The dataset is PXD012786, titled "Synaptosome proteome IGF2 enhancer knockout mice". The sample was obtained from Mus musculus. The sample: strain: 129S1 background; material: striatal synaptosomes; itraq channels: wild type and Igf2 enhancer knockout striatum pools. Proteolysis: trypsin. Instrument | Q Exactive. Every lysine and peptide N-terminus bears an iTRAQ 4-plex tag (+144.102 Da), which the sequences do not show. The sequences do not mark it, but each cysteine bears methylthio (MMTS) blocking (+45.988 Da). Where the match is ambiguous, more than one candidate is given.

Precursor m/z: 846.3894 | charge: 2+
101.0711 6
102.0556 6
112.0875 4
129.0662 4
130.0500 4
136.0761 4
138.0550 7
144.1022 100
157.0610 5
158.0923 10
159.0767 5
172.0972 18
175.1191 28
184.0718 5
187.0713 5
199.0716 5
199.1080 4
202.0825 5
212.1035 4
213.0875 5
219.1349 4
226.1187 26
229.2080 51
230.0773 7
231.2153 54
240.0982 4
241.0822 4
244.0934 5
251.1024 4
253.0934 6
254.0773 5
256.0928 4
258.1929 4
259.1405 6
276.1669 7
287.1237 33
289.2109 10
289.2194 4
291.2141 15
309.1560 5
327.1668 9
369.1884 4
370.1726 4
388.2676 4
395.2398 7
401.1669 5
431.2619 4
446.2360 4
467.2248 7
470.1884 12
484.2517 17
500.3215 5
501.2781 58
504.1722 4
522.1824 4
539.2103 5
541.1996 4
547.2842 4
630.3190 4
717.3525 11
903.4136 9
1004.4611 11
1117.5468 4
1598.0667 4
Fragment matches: nothing assigned
Peptide call: unidentified
Measured neutral mass: 1690.764 Da